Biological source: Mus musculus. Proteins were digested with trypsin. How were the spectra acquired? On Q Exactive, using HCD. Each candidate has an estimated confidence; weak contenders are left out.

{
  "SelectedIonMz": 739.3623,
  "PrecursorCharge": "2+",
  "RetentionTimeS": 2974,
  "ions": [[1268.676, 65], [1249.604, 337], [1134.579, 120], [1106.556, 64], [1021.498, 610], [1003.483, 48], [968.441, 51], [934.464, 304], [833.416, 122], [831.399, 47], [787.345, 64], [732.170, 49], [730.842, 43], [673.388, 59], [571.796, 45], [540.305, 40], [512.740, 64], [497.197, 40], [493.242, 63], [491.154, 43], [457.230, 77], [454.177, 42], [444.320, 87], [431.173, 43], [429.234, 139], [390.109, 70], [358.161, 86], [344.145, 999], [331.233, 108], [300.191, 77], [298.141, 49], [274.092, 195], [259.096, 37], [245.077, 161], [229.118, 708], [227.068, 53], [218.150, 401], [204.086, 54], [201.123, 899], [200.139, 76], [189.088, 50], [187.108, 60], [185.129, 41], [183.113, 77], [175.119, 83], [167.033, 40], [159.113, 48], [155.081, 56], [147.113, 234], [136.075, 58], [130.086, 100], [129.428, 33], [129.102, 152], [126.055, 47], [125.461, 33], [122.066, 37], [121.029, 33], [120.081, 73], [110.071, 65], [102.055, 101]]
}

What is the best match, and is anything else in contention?
  VEDLSTC[Carbamidomethyl]NDLIAK | 99%

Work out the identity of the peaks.
147.113,y1
218.150,y2
331.233,y3
444.320,y4
673.388,y6
833.416,y7
934.464,y8
1021.498,y9
1134.579,y10
1249.604,y11
229.118,b2
344.145,b3
457.230,b4
129.102,y1-H2O
130.086,y1-NH3
200.139,y2-H2O
1003.483,y9-H2O
201.123,a2
429.234,a4
730.842,precursor-NH3^2
185.129,IA internal
189.088,ST internal
227.068,ED-H2O internal
245.077,ED internal
358.161,EDL internal
390.109,C[Carbamidomethyl]ND internal
491.154,TC[Carbamidomethyl]ND internal
102.055,Imm-E

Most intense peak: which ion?
m/z 344.145: b3, the first 3 residues (VED), charge 1+.